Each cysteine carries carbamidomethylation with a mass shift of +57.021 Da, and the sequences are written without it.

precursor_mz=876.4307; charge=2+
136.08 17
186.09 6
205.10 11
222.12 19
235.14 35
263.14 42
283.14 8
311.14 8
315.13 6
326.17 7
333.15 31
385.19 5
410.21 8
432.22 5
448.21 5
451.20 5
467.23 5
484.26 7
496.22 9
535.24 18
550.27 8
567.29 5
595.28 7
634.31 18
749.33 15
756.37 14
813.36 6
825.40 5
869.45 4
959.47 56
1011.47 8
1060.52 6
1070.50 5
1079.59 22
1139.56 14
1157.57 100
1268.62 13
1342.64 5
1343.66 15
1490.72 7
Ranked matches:
  VYFGQPTPIDVSDADK | 99%
Mods: none; Theoretical neutral mass: 1750.8414 Da; Precursor mass error: +3.1 ppm; Share of listed intensity explained: 77%; Cleavages seen: 11 of 15; Organism: Sordaria macrospora; Measured neutral mass: 1750.847 Da; Order taken from the database: V1-Y2, P8-I9, D13-A14, D15-K16
What each peak is: [(136.08, "Imm-Y"), (186.09, "int. GQ"), (205.10, "int. FG"), (235.14, "a2"), (263.14, "b2"), (283.14, "int. YF-CO"), (311.14, "int. YF"), (326.17, "int. PID"), (333.15, "int. FGQ"), (410.21, "b3"), (448.21, "y4"), (467.23, "b4"), (496.22, "int. YFGQ"), (535.24, "y5"), (567.29, "a5"), (595.28, "b5"), (634.31, "y6"), (749.33, "y7"), (959.47, "y9"), (1060.52, "y10"), (1139.56, "y11-H2O"), (1157.57, "y11"), (1268.62, "y12-NH3"), (1342.64, "y13"), (1490.72, "b14")]

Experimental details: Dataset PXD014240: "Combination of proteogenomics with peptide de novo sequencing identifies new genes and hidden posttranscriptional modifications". In terms of species, the sample is from Sordaria macrospora. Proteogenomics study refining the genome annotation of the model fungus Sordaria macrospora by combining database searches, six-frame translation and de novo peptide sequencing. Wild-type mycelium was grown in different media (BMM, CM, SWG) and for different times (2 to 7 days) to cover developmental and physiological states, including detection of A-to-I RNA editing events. Sample conditions: strain: R19027 (wild type); genotype: wild type; genome: PRJNA391581; material: mycelium; time: 7 days; medium: BMM liquid medium; method: trypsin digestion, pH 8. Digestion: trypsin.